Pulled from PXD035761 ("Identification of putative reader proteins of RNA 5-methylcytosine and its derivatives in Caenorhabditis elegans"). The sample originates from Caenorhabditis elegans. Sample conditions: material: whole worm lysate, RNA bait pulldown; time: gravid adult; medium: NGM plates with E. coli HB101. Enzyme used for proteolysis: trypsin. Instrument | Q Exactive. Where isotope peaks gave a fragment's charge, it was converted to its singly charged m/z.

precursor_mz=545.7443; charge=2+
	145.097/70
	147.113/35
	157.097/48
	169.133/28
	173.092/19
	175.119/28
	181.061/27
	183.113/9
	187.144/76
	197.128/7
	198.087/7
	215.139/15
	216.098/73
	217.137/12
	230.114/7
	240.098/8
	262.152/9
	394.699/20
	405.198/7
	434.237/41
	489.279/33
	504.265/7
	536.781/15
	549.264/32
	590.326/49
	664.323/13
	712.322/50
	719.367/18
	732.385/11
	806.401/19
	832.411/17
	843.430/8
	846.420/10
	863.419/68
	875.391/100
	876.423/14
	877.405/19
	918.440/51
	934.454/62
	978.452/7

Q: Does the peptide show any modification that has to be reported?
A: Modifications to report: none.

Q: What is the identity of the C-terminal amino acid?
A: Arginine, written R.

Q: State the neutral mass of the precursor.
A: 1089.474 Da, found by subtracting 1.00728 from the m/z and multiplying the difference by 2.

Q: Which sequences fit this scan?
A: SQYYDATSR (99%)

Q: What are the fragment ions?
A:
y1: 175.119
b2-18: 198.087
b2: 216.098
y2: 262.152
y4: 434.237
y5: 549.264
y6: 712.322
y7: 875.391